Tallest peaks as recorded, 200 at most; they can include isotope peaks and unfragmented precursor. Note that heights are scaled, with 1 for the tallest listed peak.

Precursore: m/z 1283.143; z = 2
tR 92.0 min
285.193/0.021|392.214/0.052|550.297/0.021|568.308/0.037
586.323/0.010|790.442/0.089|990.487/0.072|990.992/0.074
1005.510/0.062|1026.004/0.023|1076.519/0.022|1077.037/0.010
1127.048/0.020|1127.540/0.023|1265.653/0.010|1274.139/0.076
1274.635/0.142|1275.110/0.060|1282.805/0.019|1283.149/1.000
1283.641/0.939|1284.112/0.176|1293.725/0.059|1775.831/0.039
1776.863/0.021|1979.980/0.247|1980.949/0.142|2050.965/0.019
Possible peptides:
1) AGAITTAPNESSGDLKFDGNKVSGTK 0.90
Elemental formula: C108H177N31O41 | Theoretical neutral mass: 2564.2718 Da | Backbone bonds with an ion: 7 of 25 | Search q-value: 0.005 | Neutral mass: 2564.271 Da
Ion assignments:
  392.214 y(4)
  568.308 b(7)-H2O
  586.323 b(7)
  790.442 y(8)
  990.487 y(19) 2+
  990.992 y(19) 2+ iso1
  1026.004 y(20) 2+
  1076.519 y(21) 2+
  1127.048 y(22) 2+
  1127.540 y(22) 2+ iso1
  1274.139 prec-H2O 2+
  1274.635 prec-NH3 2+
  1283.149 prec 2+
  1283.641 prec 2+ iso1
  1293.725 y(12)
  1775.831 b(18)
  1979.980 y(19)
  2050.965 y(20)

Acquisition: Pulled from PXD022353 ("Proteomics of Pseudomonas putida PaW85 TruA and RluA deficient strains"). Organism of origin: Pseudomonas putida KT2440. Conditions of this sample: strain: PaW85 (KT2440 isogenic); material: whole cells; genotype: wild type; medium: M9 glucose + casamino acids; time: mid-log phase. The protease used was trypsin. The data come from LTQ Orbitrap XL.